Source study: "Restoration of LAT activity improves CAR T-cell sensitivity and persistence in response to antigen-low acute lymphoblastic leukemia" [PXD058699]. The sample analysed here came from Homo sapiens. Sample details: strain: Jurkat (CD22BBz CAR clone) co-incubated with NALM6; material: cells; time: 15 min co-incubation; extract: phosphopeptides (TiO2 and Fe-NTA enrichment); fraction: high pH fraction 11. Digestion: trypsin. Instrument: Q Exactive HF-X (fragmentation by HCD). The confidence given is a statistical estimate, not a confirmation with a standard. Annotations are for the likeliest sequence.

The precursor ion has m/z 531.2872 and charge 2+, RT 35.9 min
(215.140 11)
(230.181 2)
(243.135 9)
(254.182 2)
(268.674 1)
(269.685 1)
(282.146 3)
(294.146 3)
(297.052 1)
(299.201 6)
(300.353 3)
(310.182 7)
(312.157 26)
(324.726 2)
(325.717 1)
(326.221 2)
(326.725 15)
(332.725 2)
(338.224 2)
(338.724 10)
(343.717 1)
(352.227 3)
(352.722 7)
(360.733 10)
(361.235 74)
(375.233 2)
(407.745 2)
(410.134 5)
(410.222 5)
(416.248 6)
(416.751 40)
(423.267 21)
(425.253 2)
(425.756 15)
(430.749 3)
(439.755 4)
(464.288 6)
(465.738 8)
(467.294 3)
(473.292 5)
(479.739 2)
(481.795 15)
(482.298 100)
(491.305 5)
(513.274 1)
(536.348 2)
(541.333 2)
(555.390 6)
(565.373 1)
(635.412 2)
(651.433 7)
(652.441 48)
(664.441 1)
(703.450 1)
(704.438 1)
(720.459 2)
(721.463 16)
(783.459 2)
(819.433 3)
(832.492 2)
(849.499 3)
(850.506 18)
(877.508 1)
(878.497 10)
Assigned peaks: 310.182 [y2+ +ER(+6)]; 423.267 [y3+ +L]; 555.390 [y4+ +K(+4)]; 652.441 [y5+ +P]; 326.725 [y5++]; 819.433 [y6+ +S(ph)]; 410.222 [y6++]; 243.135 [b2+ +IE]; 410.134 [b3+ +S(ph)]; 269.685 [y4-NH3++]; 635.412 [y5-NH3+]; 721.463 [y6-H3PO4+]; 361.235 [y6-H3PO4++]; 850.506 [y7-H3PO4+]; 425.756 [y7-H3PO4++]; 465.738 [y7-H2O++]; 312.157 [b3-H3PO4+]; 541.333 [b5-H3PO4+]; 783.459 [b7-H3PO4+]; 215.140 [a2+]; 482.298 [p-H3PO4++]; 230.181 [internal PK(+4)]
Suggested sequence: IES(ph)PK(+4)LER(+6) (prob. 99%)
Modified residues: phosphorylation on S3, a SILAC label on K5 and a heavy SILAC label on R8
Explained intensity: 68%
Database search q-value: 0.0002
Protein: Heat shock protein 105 kDa (HSPH1, Q92598)
Position in protein: 807-814
Species: Homo sapiens
Measured neutral mass: 1060.560 Da